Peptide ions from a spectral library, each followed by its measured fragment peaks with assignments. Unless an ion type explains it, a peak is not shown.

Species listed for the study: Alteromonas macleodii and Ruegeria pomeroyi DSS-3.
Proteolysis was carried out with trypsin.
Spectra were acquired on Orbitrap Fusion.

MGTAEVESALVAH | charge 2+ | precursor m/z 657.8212
BEGIN PEAKS
156.077|1.000 y1
173.092|0.260 TA internal
189.069|0.391 b2
201.087|0.265 AE internal
209.103|0.175 y2-H2O
227.114|0.991 y2
272.106|0.468 b3-H2O
284.123|0.142 TAE-H2O internal
290.116|0.538 b3
302.134|0.152 TAE internal
326.182|0.416 y3
343.143|0.216 b4-H2O
359.155|0.150 GTAE internal
439.266|0.219 y4
472.185|0.177 b5-H2O
510.304|0.160 y5
597.334|0.351 y6
726.377|0.539 y7
825.445|0.426 y8
954.486|0.270 y9
1025.524|0.201 y10
END PEAKS
How sure: 0.99

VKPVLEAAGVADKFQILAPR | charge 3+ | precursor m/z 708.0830
BEGIN PEAKS
175.119|1.000 y1
228.172|0.341 b2
272.170|0.376 y2
310.212|0.514 PVL internal
343.207|0.426 y3
439.254|0.360 PVLE internal
456.290|0.383 y4
844.501|0.445 y7
849.976|0.571 y16++
948.041|0.965 y18++
1087.628|0.317 y9
1088.629|0.329 y9 13C
1158.666|0.503 y10
1314.749|0.407 y12
1385.782|0.372 y13
END PEAKS
How sure: 0.99

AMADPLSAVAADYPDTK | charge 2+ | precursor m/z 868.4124
BEGIN PEAKS
175.090|0.756 a2
183.149|0.365 PL-CO internal
203.085|0.756 b2
211.144|0.280 PL internal
213.087|0.310 DP internal
248.160|0.425 y2
274.122|0.185 b3
280.164|0.134 PLS-H2O internal
298.175|0.192 PLS internal
314.135|0.121 PDT internal
318.112|0.164 MAD internal
369.213|0.217 PLSA internal
389.148|0.225 b4
442.228|0.153 y4-H2O
460.240|1.000 y4
468.279|0.115 PLSAV internal
623.302|0.636 y5
674.344|0.104 y13++
738.334|0.178 y6
809.366|0.303 y7
880.402|0.560 y8
979.470|0.331 y9
1050.507|0.313 y10
1137.540|0.545 y11
1250.625|0.141 y12
1347.679|0.523 y13
END PEAKS
How sure: 0.99

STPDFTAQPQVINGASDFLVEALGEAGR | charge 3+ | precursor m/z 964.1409
BEGIN PEAKS
175.119|0.597 y1
185.092|0.115 PD-CO internal
213.087|0.227 PD internal
226.119|0.433 QP internal
232.140|0.115 y2
303.177|0.492 y3
325.186|0.330 PQV internal
432.221|0.184 y4
489.241|1.000 y5
548.231|0.117 b5
602.324|0.397 y6
660.300|0.396 PDFTAQ internal
673.360|0.567 y7
702.316|0.142 b7-H2O
802.399|0.953 y8
848.374|0.140 b8
901.469|0.988 y9
1014.557|0.456 y10
1363.679|0.186 y13
1364.672|0.224 y13 13C
1399.695|0.163 b13
END PEAKS
How sure: 0.99